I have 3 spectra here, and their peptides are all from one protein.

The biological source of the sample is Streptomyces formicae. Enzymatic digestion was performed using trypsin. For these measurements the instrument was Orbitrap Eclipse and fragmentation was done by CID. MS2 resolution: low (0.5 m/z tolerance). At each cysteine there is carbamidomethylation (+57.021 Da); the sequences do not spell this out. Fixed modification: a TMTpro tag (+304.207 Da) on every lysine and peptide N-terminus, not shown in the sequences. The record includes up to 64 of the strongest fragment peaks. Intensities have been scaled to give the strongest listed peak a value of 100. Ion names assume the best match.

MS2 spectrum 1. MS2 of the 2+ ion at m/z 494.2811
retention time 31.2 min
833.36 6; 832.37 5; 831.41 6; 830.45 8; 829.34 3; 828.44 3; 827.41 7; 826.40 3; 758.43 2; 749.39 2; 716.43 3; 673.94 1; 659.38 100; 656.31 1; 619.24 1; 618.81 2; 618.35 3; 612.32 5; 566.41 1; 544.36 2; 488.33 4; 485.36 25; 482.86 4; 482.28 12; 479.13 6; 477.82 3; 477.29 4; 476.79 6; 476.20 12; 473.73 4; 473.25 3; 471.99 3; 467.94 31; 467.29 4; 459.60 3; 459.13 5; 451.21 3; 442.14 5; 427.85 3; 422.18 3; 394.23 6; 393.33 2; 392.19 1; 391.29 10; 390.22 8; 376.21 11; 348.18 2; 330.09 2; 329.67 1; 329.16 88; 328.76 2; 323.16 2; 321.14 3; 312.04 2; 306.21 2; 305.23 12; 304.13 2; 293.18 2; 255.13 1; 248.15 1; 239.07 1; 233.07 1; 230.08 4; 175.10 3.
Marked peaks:
* 659.38 = b4
* 329.16 = y3
* 485.36 = precursor-H2O++
* 376.21 = b1
* 612.32 = y6
* 716.43 = b5
* 473.25 = b2
* 175.10 = y1
* 544.36 = b3
Rank 1: APADGPR
Posterior probability: 95%

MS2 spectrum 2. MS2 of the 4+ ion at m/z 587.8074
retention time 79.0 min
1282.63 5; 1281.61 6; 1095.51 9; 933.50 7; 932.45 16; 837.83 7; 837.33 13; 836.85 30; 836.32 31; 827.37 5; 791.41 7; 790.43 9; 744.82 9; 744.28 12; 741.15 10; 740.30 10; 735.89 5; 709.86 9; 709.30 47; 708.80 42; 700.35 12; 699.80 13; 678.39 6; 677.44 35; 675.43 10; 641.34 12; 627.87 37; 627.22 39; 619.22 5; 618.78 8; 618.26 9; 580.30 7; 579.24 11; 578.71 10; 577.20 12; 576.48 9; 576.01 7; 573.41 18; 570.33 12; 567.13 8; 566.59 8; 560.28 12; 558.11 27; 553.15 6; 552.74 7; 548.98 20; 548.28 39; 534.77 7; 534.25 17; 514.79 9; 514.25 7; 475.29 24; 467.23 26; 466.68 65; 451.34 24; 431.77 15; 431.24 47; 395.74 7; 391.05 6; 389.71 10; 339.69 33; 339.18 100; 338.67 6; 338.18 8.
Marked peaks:
* 339.18 = y3++
* 466.68 = b7++
* 709.30 = y8++
* 431.24 = b6++
* 548.28 = b8++ or a3
* 627.22 = y7++
* 677.44 = y3
* 836.32 = b12++
* 451.34 = y1
* 534.25 = y6++
* 932.45 = b7
* 699.80 = y8-H2O++
* 744.28 = y9++
* 641.34 = b9++
* 389.71 = y4++
* 675.43 = b4
* 576.48 = b3
* 1095.51 = b8
* 790.43 = b5
* 933.50 = b7 iso1
* 1281.61 = b9
* 678.39 = y3 iso1
* 1282.63 = b9 iso1
* 827.37 = b12-H2O++
Rank 1: LTGVDAAYWCETPEK
Posterior probability: 99%

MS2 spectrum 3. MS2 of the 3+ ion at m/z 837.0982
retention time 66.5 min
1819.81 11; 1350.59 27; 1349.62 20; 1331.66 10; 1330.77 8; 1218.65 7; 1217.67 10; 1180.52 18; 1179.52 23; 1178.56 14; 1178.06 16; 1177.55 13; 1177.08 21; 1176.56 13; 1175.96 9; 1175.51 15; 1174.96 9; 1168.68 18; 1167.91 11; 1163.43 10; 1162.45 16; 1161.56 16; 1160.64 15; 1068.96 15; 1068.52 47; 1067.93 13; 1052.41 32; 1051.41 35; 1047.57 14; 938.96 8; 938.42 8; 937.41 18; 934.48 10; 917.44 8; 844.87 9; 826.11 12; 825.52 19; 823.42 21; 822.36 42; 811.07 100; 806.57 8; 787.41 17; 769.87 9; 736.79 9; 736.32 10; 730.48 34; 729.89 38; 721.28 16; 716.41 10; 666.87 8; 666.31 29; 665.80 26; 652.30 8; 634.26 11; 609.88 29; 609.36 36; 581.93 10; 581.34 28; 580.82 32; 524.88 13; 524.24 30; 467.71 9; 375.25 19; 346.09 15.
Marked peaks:
* 1068.52 = b18++
* 822.36 = y8
* 729.89 = b11++
* 609.36 = b9++
* 1051.41 = y10
* 580.82 = b8++
* 524.24 = b7++
* 665.80 = b10++
* 1179.52 = y11
* 823.42 = y8 iso1
* 1349.62 = y13
* 375.25 = y3
* 1180.52 = y11 iso1
* 937.41 = y9
* 787.41 = b12++
* 721.28 = y7
* 1162.45 = y11-NH3
* 346.09 = b3++
* 1160.64 = b8
* 1047.57 = b7
* 634.26 = y6
* 934.48 = b6
* 1217.67 = b9
* 1163.43 = y11-NH3 iso1
* 467.71 = b6++
* 844.87 = b13++
* 917.44 = b6-NH3
* 938.96 = b15++
* 1330.77 = b10
* 1218.65 = b9 iso1
Rank 1: RDDGSVLLGLQNDTSSGDISR
Posterior probability: 99%

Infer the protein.
DUF5926 domain-containing protein (KY5_3971, A0A291QBA8).

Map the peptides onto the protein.
RDDGSVLLGLQNDTSSGDISR (109-129), APADGPR (152-158), LTGVDAAYWCETPEK (208-222).

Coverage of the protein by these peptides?
43/322 residues (13%).